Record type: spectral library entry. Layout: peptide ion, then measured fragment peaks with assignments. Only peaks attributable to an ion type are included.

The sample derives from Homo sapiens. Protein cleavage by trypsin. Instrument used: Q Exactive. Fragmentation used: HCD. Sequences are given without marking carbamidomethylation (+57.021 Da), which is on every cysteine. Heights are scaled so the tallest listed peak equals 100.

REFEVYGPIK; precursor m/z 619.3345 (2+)
86.0973 86 immonium L/I
102.0558 18 immonium E
120.0811 21 immonium F
127.0870 8 GP-CO internal
129.1026 52 y1-H2O
130.0867 41 y1-NH3
136.0761 63 immonium Y
147.1131 56 y1
155.0815 21 GP internal
183.1498 24 PI-CO internal
211.1444 9 PI internal
260.1975 9 y2
268.1660 6 GPI internal
286.1517 5 b2
357.2506 10 y3
414.2725 9 y4
545.2349 6 b4-NH3
562.2638 25 b4
633.3369 9 a5
643.3152 6 b5-H2O
644.3077 6 b5-NH3
661.3341 35 b5
796.3989 13 a6
807.3672 6 b6-NH3
824.3927 10 b6
853.4180 17 a7
864.3837 7 b7-NH3
881.4169 100 b7
1063.5557 30 y9-H2O
Estimated confidence: 99%

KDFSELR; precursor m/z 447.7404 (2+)
84.0452 6 immonium E-H2O
84.0816 100 immonium K-NH3
86.0973 29 immonium L/I
101.1080 4 a1
102.0557 4 immonium E
112.0875 3 immonium R-NH3
120.0813 28 immonium F
158.0924 5 y1-NH3
175.1194 20 y1
226.1187 4 b2-H2O
227.1027 3 b2-NH3
244.1299 2 b2
271.1768 5 y2-NH3
288.2039 16 y2
504.2804 5 y4
651.3477 12 y5
766.3753 11 y6
Estimated confidence: 99%